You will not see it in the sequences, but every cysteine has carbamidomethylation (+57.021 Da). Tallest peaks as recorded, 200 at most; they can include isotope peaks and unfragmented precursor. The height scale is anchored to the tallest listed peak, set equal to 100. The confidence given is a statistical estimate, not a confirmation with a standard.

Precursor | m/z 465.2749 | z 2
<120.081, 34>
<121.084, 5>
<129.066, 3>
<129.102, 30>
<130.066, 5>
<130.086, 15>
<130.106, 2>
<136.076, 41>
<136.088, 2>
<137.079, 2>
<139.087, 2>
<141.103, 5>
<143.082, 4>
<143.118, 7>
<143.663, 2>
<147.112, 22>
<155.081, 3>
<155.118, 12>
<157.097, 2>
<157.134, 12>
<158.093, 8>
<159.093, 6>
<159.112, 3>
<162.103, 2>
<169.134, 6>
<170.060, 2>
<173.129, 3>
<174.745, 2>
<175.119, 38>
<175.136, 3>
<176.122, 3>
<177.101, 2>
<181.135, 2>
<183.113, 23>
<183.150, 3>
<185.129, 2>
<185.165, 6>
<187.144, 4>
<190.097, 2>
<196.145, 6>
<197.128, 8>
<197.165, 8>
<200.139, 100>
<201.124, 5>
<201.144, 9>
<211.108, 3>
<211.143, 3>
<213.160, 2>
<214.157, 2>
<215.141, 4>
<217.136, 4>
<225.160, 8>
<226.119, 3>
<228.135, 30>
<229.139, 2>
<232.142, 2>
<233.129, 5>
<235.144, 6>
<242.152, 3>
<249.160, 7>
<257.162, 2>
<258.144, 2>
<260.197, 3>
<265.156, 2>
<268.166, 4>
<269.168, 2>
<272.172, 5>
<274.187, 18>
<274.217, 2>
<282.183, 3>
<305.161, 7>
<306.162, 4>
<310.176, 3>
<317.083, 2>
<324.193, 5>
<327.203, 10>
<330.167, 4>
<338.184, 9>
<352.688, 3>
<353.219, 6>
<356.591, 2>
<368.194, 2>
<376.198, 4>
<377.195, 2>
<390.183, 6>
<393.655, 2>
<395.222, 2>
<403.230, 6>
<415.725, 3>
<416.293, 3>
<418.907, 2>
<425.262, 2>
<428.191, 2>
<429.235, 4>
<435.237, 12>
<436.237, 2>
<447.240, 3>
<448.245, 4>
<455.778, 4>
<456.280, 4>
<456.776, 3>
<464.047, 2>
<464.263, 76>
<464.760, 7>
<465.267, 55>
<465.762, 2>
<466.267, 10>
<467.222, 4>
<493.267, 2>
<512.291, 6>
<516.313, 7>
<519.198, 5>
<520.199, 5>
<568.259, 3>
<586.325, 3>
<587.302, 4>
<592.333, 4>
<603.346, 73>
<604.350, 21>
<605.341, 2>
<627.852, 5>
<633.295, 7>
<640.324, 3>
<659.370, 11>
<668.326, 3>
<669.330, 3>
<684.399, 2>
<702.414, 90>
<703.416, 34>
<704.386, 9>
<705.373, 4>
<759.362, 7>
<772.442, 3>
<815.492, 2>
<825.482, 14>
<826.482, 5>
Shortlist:
1. NLVSLEVR, high, 99%
PTMs: none | Molecular formula: C40H72N12O13 | Precursor error: +1.1 ppm | Backbone bonds with an ion: 7 of 7 | Residues the ladder does not order: none
Annotated peaks: 200.139 a2, 702.414 y6, 603.346 y5, 175.119 y1, 703.416 y6 M+1, 228.135 b2, 183.113 int(SL-H2O), 604.350 y5 M+1, 274.187 y2, 327.203 b3, 201.144 a2 M+1, 158.093 y1-NH3, 516.313 y4, 403.230 y3, 185.165 int(LV-CO), 201.124 int(SL), 429.235 int(VSLE), 330.167 int(SLE), 310.176 b3-NH3, 176.122 y1 M+1, 211.108 b2-NH3, 173.129 int(SL-CO), 586.325 y5-NH3, 229.139 b2 M+1, 684.399 y6-H2O, 815.492 y7, 257.162 y2-NH3, 213.160 int(LV)

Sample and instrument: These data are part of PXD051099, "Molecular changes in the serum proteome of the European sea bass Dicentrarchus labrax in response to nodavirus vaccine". The sample material stems from Dicentrarchus labrax. The sample: material: blood serum. Protease for the digest: trypsin. The mass spectrometer was Orbitrap Exploris 480.